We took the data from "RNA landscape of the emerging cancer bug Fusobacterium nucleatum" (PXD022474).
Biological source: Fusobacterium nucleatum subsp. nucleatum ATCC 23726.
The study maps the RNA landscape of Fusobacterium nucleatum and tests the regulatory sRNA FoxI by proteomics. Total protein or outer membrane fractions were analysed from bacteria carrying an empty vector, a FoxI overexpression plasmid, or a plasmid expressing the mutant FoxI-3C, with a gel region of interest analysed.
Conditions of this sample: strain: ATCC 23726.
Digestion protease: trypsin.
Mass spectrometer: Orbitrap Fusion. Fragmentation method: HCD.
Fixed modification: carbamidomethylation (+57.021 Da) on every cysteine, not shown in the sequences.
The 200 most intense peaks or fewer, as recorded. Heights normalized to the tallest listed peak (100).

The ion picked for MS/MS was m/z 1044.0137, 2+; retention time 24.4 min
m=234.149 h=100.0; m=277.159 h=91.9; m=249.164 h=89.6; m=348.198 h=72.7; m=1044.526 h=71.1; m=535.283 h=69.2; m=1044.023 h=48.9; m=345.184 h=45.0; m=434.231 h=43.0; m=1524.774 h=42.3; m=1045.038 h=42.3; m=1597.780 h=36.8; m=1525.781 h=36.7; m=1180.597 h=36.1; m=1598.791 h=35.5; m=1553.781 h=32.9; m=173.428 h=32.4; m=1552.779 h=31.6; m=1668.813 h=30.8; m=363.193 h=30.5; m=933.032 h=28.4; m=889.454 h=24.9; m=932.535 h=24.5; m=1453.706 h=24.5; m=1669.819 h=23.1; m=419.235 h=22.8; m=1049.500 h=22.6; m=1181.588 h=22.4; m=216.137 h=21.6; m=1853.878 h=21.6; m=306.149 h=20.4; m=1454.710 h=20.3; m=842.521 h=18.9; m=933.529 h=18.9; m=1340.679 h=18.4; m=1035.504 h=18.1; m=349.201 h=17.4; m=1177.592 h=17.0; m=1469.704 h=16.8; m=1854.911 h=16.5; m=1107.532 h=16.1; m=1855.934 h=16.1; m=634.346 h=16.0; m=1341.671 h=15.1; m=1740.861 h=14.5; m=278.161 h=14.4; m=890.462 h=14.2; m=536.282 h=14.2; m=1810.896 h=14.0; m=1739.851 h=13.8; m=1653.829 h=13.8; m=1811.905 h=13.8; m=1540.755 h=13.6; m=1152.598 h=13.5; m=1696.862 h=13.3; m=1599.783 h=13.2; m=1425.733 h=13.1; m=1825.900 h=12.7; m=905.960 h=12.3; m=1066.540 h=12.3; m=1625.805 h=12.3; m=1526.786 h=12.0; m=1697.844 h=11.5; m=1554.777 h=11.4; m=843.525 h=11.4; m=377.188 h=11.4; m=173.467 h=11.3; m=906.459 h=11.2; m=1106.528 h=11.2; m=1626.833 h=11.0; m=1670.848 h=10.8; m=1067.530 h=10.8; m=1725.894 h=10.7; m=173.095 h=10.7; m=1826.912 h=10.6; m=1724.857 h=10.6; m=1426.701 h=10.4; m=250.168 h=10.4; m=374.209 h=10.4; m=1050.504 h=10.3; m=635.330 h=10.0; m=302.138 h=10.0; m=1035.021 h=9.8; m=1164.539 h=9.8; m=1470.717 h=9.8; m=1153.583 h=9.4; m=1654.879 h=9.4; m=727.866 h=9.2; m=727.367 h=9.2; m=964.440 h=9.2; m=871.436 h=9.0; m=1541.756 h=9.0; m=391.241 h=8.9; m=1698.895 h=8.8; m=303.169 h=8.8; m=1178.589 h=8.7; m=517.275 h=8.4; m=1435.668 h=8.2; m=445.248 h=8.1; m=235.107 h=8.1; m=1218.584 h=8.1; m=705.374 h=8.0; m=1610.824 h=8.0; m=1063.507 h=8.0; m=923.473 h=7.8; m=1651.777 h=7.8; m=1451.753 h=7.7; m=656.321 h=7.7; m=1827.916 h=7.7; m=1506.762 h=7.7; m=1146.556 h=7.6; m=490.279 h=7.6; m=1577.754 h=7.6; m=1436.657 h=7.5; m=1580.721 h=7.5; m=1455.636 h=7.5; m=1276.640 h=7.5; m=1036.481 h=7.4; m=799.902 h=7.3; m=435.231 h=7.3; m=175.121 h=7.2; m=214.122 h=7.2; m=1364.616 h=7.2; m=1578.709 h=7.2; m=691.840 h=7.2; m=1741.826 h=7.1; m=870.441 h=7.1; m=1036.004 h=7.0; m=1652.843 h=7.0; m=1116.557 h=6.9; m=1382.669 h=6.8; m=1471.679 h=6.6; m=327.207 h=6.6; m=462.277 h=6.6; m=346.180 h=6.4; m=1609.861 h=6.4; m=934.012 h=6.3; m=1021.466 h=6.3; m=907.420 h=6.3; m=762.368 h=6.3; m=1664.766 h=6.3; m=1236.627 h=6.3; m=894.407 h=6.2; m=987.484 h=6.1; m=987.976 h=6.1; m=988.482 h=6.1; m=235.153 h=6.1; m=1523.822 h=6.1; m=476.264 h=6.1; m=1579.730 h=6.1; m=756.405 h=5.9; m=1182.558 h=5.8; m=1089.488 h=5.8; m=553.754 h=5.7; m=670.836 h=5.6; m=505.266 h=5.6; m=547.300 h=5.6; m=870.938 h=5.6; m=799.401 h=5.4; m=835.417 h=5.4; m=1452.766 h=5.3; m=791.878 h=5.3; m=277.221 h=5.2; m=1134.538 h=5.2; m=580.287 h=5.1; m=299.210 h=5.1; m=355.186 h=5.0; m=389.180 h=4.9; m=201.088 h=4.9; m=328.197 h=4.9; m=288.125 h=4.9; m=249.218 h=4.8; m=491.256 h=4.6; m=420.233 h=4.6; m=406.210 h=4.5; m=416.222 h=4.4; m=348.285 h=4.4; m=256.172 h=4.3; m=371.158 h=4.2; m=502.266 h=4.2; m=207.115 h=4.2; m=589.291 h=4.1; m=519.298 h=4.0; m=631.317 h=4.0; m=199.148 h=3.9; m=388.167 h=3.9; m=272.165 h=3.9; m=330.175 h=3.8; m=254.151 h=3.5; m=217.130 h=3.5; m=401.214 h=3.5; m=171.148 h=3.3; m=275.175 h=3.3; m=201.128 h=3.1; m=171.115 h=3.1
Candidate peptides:
#1 LYAAAGAEYRNW[+15.9949]AVTAESK	90%
Modified residues: oxidation on W12; Formula: C93H139N25O30; Calculated mass: 2086.0120 Da; Share of listed intensity explained: 68%; Bonds covered: 17 of 18; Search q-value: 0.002; Protein match: Major outer membrane protein (HMPREF0397_1003, D5RCR8); Position in protein: 332-350; Protein's organism: Fusobacterium nucleatum; Neutral mass: 2086.013 Da
Ions assigned:
234.149  y2+
363.193  y3+
434.231  y4+
535.283  y5+
634.346  y6+
705.374  y7+
1177.592  y10+
1340.679  y11+
670.836  y11++
1469.704  y12+
1540.755  y13+
1597.780  y14+
799.401  y14++
1668.813  y15+
1739.851  y16+
870.441  y16++
1810.896  y17+
905.960  y17++
987.484  y18++
277.159  b2+
348.198  b3+
419.235  b4+
490.279  b5+
547.300  b6+
1066.540  b10+
1180.597  b11+
1382.669  b12+
691.840  b12++
1453.706  b13+
727.367  b13++
1552.779  b14+
1653.829  b15+
1724.857  b16+
1853.878  b17+
216.137  y2-H2O+
345.184  y3-H2O+
416.222  y4-H2O+
517.275  y5-H2O+
889.454  y8-H2O+
762.368  y13-NH3++
1651.777  y15-NH3+
1049.500  b10-NH3+
1435.668  b13-H2O+
249.164  a2+
391.241  a4+
462.277  a5+
519.298  a6+
1152.598  a11+
1524.774  a14+
1696.862  a16+
1825.900  a17+
1035.021  prec-H2O++
1035.504  prec-NH3++
1044.023  prec++
171.115  internal AV
173.095  internal TA
201.088  internal AE
201.128  internal VT
214.122  internal AAA
272.165  internal AVT
288.125  internal AES
302.138  internal TAE
306.149  internal YAA
377.188  internal YAAA
388.167  internal NW[+15.9949]A
235.153  y2+ M+1
250.168  a2+ M+1
278.161  b2+ M+1
349.201  b3+ M+1
435.231  y4+ M+1
536.282  y5+ M+1
727.866  b13++ M+1
799.902  y14++ M+1
870.938  y16++ M+1
871.436  y16++ M+2
890.462  y8-H2O+ M+1
906.459  y17++ M+1
1036.004  prec-NH3++ M+1
1044.526  prec++ M+1
1050.504  b10-NH3+ M+1
1178.589  y10+ M+1
1341.671  y11+ M+1
1454.710  b13+ M+1
1470.717  y12+ M+1
1525.781  a14+ M+1
1526.786  a14+ M+2
1541.756  y13+ M+1
1553.781  b14+ M+1
1554.777  b14+ M+2
1598.791  y14+ M+1
1599.783  y14+ M+2
1669.819  y15+ M+1
1740.861  y16+ M+1
1811.905  y17+ M+1
1826.912  a17+ M+1
1827.916  a17+ M+2